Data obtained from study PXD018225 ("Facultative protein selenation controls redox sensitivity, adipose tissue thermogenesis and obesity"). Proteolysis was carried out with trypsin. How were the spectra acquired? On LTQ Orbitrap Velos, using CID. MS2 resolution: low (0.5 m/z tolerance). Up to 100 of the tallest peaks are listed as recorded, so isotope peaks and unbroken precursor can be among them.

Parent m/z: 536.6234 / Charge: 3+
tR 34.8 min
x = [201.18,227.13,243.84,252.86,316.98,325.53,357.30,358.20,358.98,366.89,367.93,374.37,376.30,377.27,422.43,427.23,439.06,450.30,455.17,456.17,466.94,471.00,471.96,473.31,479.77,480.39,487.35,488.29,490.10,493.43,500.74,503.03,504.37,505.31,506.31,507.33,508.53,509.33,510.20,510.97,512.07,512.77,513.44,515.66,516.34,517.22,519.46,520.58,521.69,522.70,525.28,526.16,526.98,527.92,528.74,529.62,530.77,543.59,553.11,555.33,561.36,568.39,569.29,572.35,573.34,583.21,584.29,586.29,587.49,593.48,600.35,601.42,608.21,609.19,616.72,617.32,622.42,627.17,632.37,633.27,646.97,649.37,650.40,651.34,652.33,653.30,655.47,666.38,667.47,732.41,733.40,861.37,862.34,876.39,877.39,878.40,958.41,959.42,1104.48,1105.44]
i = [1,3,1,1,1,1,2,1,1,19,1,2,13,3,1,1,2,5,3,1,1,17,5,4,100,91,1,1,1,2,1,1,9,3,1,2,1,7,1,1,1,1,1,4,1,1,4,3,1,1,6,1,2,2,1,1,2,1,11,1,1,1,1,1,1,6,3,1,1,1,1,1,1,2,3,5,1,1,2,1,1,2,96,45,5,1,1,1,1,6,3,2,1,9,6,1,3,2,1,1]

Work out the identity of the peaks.
479.77: y5++, 650.40: b4, 651.34: b4 13C, 366.89: y3++, 471.00: y5-H2O++, 376.30: y1, 553.11: b7++, 504.37: y2, 876.39: b6, 509.33: a3, 732.41: y3, 450.30: b2, 377.27: y1 13C, 733.40: y3 13C, 958.41: y5, 616.72: b8++, 505.31: y2 13C, 861.37: y4, 374.37: b5++, 530.77: precursor-H2O+++, 959.42: y5 13C, 862.34: y4 13C

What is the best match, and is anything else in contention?
(tmt)-GYSIPEC(nem)QK(tmt)
Reliability: 0.99

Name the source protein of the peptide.
Citrate synthase, mitochondrial (Cs, Q9CZU6), residues 95 to 103; the same sequence is also encoded elsewhere (other genes: 1).

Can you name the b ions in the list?
b2, b4, b5, b6, b7 and b8.

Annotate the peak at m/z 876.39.
Ion b6 is the peak at m/z 876.39: the first 6 residues (GYSIPE), charge 1+.

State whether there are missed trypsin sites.
No.